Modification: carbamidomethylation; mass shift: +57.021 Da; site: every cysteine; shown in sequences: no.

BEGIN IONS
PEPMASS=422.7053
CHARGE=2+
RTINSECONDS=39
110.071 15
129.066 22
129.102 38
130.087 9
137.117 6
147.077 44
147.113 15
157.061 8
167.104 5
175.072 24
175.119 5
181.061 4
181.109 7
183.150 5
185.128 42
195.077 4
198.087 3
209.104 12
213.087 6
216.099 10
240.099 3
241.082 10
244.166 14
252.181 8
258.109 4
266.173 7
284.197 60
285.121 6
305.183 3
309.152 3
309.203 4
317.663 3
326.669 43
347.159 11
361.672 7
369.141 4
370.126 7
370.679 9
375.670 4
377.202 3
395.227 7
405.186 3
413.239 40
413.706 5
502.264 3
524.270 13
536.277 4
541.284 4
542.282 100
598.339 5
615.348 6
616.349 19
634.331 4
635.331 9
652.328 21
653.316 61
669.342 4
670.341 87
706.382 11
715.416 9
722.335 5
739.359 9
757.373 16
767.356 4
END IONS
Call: SSQEEVR(+10.01)
ID confidence: 99%
Not ruled out: nothing close
PTMs: a heavy SILAC label on R7 | Molecular formula: C26[13C]6H55N7[15N]4O15 | Monoisotopic mass: 843.3962 Da | Precursor error: -0.2 ppm | Intensity explained: 65% | Protein match: Heterogeneous nuclear ribonucleoprotein F (HNRNPF, P52597) | Residues: 186-192 | Residues whose order the peaks leave open: none
Peak assignments:
ion	m/z
y1 +R(+10.01)	185.128
y2 +V	284.197
y3 +E	413.239
y4 +E	542.282
y5 +Q	670.341
y6 +S	757.373
b2 +SS	175.072
y3-18	395.227
y4-18	524.270
y5-18	652.328
y5-17	653.316
y5-18^2+	326.669
y6-18	739.359
y6-17^2+	370.679
b2-18	157.061
b3-18	285.121
a2	147.077
prec-18^2+	413.706
int SQ-18	198.087
int SQ	216.099
int QE-18	240.099
int QE	258.109

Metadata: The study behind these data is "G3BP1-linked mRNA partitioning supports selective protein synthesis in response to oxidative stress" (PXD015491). The sample is from Homo sapiens. Conditions of this sample: strain: PC-3; material: cells; extract: streptavidin pull-down of APEX-biotinylated proteins; silac mix: light empty-vector APEX control and heavy APEX-G3BP1. Proteolytic enzyme: trypsin. Instrument used: Orbitrap Fusion Lumos. Fragmentation used: HCD.